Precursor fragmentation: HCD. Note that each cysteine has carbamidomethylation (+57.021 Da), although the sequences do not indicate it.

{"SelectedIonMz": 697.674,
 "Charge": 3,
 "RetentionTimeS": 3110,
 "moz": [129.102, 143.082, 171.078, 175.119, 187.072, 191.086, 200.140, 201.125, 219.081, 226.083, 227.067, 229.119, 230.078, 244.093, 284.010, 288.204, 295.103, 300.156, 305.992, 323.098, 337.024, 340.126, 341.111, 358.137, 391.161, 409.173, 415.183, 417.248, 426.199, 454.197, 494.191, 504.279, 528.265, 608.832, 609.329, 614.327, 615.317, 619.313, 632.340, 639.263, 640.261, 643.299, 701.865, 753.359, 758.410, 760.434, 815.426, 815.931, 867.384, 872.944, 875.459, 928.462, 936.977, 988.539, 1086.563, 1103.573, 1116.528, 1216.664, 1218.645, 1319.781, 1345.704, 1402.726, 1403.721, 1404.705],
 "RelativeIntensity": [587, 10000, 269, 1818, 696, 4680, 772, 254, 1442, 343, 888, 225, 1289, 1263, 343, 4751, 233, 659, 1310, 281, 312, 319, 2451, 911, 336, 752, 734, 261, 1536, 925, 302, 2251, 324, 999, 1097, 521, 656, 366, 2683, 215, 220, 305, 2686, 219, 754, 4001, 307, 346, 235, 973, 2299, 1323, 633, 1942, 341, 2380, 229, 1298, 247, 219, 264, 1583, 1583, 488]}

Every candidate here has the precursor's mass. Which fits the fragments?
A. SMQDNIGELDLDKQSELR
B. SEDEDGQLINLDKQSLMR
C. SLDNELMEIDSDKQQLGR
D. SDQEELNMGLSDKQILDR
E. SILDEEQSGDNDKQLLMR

A.

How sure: very high, 99%
Identified fragments: [(175.119, "y1"), (187.072, "internal GE"), (191.086, "a2"), (201.125, "internal LD-CO"), (219.081, "b2"), (229.119, "internal LD"), (230.078, "internal DN"), (244.093, "internal QD"), (288.204, "y2"), (300.156, "internal IGE"), (358.137, "internal QDN"), (415.183, "internal GELD"), (417.248, "y3"), (504.279, "y4"), (608.832, "y10++"), (609.329, "y10++ isotope"), (614.327, "y5-H2O"), (615.317, "y5-NH3"), (632.340, "y5"), (701.865, "y12++"), (758.410, "y13++"), (760.434, "y6"), (815.426, "y14++"), (815.931, "y14++ isotope"), (872.944, "y15++"), (875.459, "y7"), (928.462, "y16-NH3++"), (936.977, "y16++"), (988.539, "y8"), (1103.573, "y9"), (1216.664, "y10"), (1345.704, "y11"), (1402.726, "y12"), (1403.721, "y12 isotope")]